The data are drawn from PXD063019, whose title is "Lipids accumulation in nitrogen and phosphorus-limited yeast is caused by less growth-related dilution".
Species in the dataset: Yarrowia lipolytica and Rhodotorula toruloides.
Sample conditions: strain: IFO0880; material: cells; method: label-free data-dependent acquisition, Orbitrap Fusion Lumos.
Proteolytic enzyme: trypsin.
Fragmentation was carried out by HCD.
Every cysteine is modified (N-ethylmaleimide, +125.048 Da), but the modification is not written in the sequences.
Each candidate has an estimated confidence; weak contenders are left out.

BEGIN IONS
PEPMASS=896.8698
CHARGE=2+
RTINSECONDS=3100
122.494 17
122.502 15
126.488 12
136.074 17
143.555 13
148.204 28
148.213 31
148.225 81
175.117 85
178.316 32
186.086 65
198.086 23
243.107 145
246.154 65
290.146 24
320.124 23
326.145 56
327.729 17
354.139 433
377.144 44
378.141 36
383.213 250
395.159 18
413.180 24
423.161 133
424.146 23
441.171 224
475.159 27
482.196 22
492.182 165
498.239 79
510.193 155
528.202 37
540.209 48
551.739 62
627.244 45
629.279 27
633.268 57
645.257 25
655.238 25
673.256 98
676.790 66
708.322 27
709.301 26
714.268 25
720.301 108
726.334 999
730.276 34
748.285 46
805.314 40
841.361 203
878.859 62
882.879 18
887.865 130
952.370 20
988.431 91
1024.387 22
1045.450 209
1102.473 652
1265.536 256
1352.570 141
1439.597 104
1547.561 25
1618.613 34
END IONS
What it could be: {"(pyro)-QGGQSSYGGFDPMDHAR": "almost certain, 99%"}
Modifications: cyclisation to pyroglutamate on the N-terminus
Chemical formula: C75H105N23O27S
Bonds covered: 13 of 16
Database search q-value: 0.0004
Observed mass: 1791.725 Da
Fragment matches: 136.074 imm. Y; 175.117 y1; 186.086 GQ internal; 198.086 a3; 243.107 GGQ internal; 246.154 y2; 320.124 GFD internal; 326.145 a4; 354.139 b4; 377.144 GGFD internal; 383.213 y3; 423.161 b5-H2O; 424.146 b5-NH3; 441.171 b5; 498.239 y4; 510.193 b6-H2O; 528.202 b6; 551.739 y10^2+; 629.279 y5; 633.268 y11^2+; 673.256 b7-H2O; 676.790 y12^2+; 708.322 y6-H2O; 709.301 y6-NH3; 720.301 y13^2+; 726.334 y6; 730.276 b8-H2O; 748.285 b8; 805.314 b9; 841.361 y7; 887.865 precursor-H2O^2+; 952.370 b10; 988.431 y8; 1045.450 y9; 1102.473 y10; 1265.536 y11; 1352.570 y12; 1439.597 y13; 1547.561 b15; 1618.613 b16